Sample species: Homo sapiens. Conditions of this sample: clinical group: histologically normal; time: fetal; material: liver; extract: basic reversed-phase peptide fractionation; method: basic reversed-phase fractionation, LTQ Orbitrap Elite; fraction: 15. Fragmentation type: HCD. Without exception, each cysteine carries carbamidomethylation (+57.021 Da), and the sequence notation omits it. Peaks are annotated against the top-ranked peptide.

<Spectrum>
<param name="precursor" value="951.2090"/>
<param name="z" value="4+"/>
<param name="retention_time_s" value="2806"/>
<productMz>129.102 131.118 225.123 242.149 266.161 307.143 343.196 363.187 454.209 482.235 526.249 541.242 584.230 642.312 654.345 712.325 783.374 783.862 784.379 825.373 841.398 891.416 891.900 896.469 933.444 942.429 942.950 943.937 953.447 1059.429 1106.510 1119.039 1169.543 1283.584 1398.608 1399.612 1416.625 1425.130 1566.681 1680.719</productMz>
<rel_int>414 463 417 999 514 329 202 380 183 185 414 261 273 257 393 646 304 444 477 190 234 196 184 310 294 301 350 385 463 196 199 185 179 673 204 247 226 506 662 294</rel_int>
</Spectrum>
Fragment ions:
y3 +SEK 363.187
y4 +Y 526.249
y5 +K 654.345
y6 +E 783.374
y7 +L 896.469
y11^2 642.312
b2 +IQ 242.149
b3 +T 343.196
b7 825.373
y1-18 129.102
b2-17 225.123
int(SEHK) 482.235
Best hit: IQTESEHKPPVNGSYFAHVNPADGGCLLEKYSEK (90%)
Modified residues: only the fixed ones | Formula: C167H253N45O55S | Monoisotopic mass: 3800.8104 Da | Mass error: -0.9 ppm | Intensity explained: 32% | Precursor neutral mass: 3800.807 Da